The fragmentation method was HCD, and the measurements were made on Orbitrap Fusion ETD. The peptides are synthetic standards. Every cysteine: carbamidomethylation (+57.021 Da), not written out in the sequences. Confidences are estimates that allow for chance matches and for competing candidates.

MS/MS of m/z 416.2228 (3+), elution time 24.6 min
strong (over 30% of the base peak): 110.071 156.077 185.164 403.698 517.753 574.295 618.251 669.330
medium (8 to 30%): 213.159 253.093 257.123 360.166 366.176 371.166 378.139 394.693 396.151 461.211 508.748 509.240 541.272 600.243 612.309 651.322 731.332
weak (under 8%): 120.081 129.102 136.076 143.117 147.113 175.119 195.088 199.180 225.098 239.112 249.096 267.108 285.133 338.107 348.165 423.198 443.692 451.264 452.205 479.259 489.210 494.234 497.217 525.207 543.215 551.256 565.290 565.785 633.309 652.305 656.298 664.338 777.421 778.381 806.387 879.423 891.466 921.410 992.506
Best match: VLLDHGAGINTH
Match probability: 0.99
Mods: none; Elemental formula: C54H87N17O17; Calculated mass: 1245.6466 Da; Precursor mass error: -0.0 ppm; Stretches of unproven order: G8-I9
Fragment assignments:
y1 +H	156.077
y2 +T	257.123
y3 +N	371.166
y5 +GI	541.272
y6 +A	612.309
y7 +G	669.330
y8 +H	806.387
y8++	403.698
y9 +D	921.410
y9++	461.211
y10++ +L	517.753
y11++ +L	574.295
b2 +VL	213.159
y2-H2O	239.112
y7-H2O	651.322
y7-NH3	652.305
y8-H2O++	394.693
y9-H2O++	452.205
y10-H2O++	508.748
y10-NH3++	509.240
y11-H2O++	565.290
y11-NH3++	565.785
a2	185.164
internal-HG	195.088
internal-DH-CO	225.098
internal-DH	253.093
internal-LDH	366.176
internal-LDHG	423.198
internal-LLDH	479.259
imm(H)	110.071